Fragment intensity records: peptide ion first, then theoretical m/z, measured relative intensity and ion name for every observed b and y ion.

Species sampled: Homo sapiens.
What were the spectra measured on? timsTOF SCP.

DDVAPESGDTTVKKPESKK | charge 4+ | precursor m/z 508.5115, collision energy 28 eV
231.06	799	b2
275.21	566	y2
362.24	758	y3
588.34	483	y5
702.89	749	y13++
767.41	999	y14++
815.94	966	y15++
844.53	524	y7

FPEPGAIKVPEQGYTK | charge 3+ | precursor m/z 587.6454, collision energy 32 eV
245.13	456	b2
248.16	425	y2
374.17	476	b3
411.22	330	y3
411.70	582	y7++
461.24	389	y8++
468.25	484	y4
518.79	401	b10++
581.83	291	y10++
583.32	417	b11++
596.30	370	y5
599.28	330	b6
645.86	515	y12++
694.38	999	y13++
712.37	586	b7
725.35	370	y6
758.90	433	y14++
807.43	354	y15++
807.91	401	b15++
822.40	413	y7
840.46	145	b8
921.47	208	y8
939.53	212	b9
1049.56	169	y9

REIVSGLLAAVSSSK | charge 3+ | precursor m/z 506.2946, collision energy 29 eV
321.18	474	y3
378.22	584	b7++
399.24	360	b3
408.21	995	y4
498.30	374	b4
507.28	762	y5
578.31	456	y6
585.34	301	b5
642.36	516	b6
642.37	620	b13++
649.35	415	y7
755.44	999	b7
762.44	488	y8
868.53	534	b8
939.56	91	b9

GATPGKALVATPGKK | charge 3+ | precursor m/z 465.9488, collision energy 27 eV
429.28	892	y4
530.33	634	y5
583.32	924	b7
583.87	709	y12++
601.37	601	y6
696.40	483	b8
700.44	817	y7
884.56	999	y9

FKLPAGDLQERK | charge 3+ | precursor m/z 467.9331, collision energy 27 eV
389.25	468	b3
423.23	461	y7++
432.26	512	y3
458.75	756	y8++
507.27	999	y9++
560.32	230	y4
563.81	685	y10++
627.86	839	y11++
845.45	333	y7
916.48	384	y8
1013.54	455	y9